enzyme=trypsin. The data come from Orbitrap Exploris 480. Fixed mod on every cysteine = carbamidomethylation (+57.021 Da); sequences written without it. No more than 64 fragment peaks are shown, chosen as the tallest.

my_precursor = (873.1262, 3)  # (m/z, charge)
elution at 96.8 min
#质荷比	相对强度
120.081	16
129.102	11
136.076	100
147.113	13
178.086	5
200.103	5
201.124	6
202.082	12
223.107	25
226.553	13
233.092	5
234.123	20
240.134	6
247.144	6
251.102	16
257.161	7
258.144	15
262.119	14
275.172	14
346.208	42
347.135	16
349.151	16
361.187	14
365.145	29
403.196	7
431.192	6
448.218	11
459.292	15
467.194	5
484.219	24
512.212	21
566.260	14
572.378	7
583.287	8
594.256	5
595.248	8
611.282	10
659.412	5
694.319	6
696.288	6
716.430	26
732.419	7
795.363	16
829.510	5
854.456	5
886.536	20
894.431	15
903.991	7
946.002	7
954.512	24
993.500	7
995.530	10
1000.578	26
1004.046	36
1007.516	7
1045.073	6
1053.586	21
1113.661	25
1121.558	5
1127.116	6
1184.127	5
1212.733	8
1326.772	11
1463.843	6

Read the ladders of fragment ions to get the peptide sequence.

Precursor m/z 873.1262, charge 3+, neutral mass 2616.357 Da.

y ions, from the C-terminus, starting at water plus a proton (19.018):
y1 147.113: +128.095 = K
y2 275.172: +128.059 = Q
y3 346.208: +71.036 = A
y4 459.292: +113.084 = L/I
y5 572.378: +113.086 = L/I
y6 659.412: +87.034 = S
y7 716.430: +57.018 = G
y8 829.510: +113.080 = L/I
y9 886.536: +57.026 = G
y10 1000.578: +114.042 = N
y11 1113.661: +113.083 = L/I
y12 1212.733: +99.072 = V
y13 1326.772: +114.039 = N
y14 1463.843: +137.071 = H
Remainder from the last y ion to MH+: 1153.52 = a stretch that the mass alone does not identify

b series from the N-terminal end, starting value H+ (1.007):
b2 251.102: +250.095 = possibly S + Y
b3 365.145: +114.043 = N
b4 512.212: +147.067 = F
b5 611.282: +99.070 = V

Given the precursor mass, the b ion at 611.282 and the y ion at 1463.843 break bonds that are 543.25 apart: a stretch that the mass alone does not identify

Result: <gap 250.095>NFV<gap 543.25>HNVLNGLGSLLAQK, incomplete where a mass is shown. Leu and Ile weigh the same, so both are written L.

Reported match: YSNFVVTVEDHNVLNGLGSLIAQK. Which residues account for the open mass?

250.095 = YS (calculated 250.095)
543.25 = VTVED (calculated 543.254)
Whole peptide: calculated 2616.355 Da, measured 2616.357.

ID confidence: secure
Peak annotations: 120.081: imm. F | 129.102: y1-H2O | 136.076: imm. Y | 147.113: y1 | 200.103: internal-AQ | 201.124: internal-VT | 202.082: internal-SN | 223.107: a2 | 233.092: b2-H2O | 234.123: internal-NF-CO | 247.144: internal-FV | 251.102: b2 | 257.161: y2-H2O | 258.144: y2-NH3 | 262.119: internal-NF | 275.172: y2 | 346.208: y3 | 347.135: b3-H2O | 349.151: internal-SNF | 361.187: internal-NFV | 365.145: b3 | 448.218: internal-SNFV | 459.292: y4 | 484.219: a4 | 512.212: b4 | 572.378: y5 | 583.287: a5 | 594.256: b5-NH3 | 611.282: b5 | 659.412: y6 | 694.319: b12-H2O 2+ | 716.430: y7 | 732.419: y14 2+ | 829.510: y8 | 854.456: y16 2+ | 886.536: y9 | 903.991: y17 2+ | 946.002: y18-NH3 2+ | 954.512: y18 2+ | 995.530: y19-NH3 2+ | 1000.578: y10 | 1004.046: y19 2+ | 1045.073: y20-NH3 2+ | 1053.586: y20 2+ | 1113.661: y11 | 1127.116: y21 2+ | 1184.127: y22 2+ | 1212.733: y12 | 1326.772: y13 | 1463.843: y14